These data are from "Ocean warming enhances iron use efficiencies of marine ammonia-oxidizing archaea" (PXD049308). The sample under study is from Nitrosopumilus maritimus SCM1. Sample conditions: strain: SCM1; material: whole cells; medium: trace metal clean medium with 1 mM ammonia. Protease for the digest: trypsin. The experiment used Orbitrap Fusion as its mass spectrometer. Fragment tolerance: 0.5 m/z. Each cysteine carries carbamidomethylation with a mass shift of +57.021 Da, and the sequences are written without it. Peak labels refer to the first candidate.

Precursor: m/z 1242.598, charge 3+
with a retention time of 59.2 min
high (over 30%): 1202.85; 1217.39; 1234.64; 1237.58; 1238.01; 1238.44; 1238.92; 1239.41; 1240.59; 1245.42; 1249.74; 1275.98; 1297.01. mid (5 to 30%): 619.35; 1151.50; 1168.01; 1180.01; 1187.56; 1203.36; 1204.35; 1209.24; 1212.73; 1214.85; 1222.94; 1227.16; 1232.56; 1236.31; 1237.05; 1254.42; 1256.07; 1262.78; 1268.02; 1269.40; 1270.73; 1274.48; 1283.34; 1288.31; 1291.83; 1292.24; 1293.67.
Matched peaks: 619.35 [y5], 1151.50 [y21 2+], 1288.31 [y23-H2O 2+], 1297.01 [y23 2+]
Peptide matches:
#1 FAMQEGEQLVQYVSEHPEISDVLFTGGDPMIMK, tentative
Measured neutral mass: 3724.772 Da